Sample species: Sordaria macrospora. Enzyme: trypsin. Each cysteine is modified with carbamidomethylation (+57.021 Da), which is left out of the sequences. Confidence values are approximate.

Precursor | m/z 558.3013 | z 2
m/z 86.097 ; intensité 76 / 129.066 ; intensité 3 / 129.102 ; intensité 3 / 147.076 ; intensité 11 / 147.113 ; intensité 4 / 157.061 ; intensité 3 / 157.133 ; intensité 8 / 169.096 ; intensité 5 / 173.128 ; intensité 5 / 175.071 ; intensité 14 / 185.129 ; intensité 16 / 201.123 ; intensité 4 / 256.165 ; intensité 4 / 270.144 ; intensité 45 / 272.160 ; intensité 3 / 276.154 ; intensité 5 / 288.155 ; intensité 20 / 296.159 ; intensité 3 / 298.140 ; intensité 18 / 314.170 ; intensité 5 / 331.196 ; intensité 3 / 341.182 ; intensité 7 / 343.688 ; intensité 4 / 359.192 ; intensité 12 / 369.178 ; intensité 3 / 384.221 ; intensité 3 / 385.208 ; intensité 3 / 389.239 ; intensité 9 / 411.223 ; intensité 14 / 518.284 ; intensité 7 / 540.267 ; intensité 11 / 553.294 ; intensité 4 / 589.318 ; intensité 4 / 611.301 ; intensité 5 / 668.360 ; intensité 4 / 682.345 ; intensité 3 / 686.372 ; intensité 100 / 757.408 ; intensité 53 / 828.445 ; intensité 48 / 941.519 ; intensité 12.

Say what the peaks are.
y1 at 147.113, y2 at 276.154, y3 at 389.239, y4 at 518.284, y5 at 589.318, y6 at 686.372, y6++ at 343.688, y7 at 757.408, y8 at 828.445, b2 at 175.071, b3 at 288.155, b4 at 359.192, y1-H2O at 129.102, y6-H2O at 668.360, b2-H2O at 157.061, b3-H2O at 270.144, b4-H2O at 341.182, a2 at 147.076, a4 at 331.196, int(LA-CO) at 157.133, int(AP) at 169.096, int(SL-CO) at 173.128, int(LA) at 185.129, int(SL) at 201.123, int(LAA) at 256.165, int(SLA) at 272.160, int(AEL-H2O) at 296.159, int(PAE) at 298.140, int(AEL) at 314.170, int(APAE) at 369.178, int(PAEL) at 411.223, int(PAELE) at 540.267, imm L/I at 86.097

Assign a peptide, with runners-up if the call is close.
SSLAAPAELEK (secure, 99%)

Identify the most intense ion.
Peak at m/z 686.372, assigned y6: the last 6 residues (PAELEK), charge 1+.